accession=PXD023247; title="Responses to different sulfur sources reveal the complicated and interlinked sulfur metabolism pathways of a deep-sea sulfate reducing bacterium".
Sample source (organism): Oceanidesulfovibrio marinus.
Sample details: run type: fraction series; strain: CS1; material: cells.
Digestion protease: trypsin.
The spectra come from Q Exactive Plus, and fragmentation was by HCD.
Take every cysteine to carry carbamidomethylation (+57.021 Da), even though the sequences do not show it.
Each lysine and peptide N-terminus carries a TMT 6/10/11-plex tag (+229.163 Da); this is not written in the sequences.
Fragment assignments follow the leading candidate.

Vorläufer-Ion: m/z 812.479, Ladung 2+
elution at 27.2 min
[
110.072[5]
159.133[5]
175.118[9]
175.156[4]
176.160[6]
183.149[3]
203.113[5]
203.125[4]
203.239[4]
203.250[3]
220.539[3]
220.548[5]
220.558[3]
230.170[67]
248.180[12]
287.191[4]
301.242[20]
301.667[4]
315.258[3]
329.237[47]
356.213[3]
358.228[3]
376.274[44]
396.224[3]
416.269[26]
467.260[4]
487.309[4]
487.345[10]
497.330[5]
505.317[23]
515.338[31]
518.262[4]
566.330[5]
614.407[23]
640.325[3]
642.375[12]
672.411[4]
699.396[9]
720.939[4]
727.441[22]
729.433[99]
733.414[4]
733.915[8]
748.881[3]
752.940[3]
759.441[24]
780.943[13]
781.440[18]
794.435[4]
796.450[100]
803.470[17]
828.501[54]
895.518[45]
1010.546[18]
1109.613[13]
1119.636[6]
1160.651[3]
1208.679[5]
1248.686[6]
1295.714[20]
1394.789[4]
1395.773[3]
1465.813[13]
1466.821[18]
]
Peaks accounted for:
110.07  H immonium
230.17  tag ion
301.24  a1
329.24  b1
376.27  y1
416.27  b2
487.31  y2-H2O
487.35  a3
497.33  b3-H2O
505.32  y2
515.34  b3
614.41  b4
642.38  y3
699.40  y4
729.43  b5
796.45  y5
803.47  prec-H2O^2
828.50  b6
895.52  y6
1010.55  y7
1109.61  y8
1119.64  b9
1208.68  y9
1248.69  b10
1295.71  y10
Assignment: VSVVDVPGHEK
Confidence: 99%
Molecular formula: C67[13C]8H124N16[15N]2O21
Calculated monoisotopic mass: 1622.9398 Da
Bonds covered: 10 of 10
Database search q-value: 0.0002
Measured neutral mass: 1622.943 Da
Order not fixed by the main ion series: none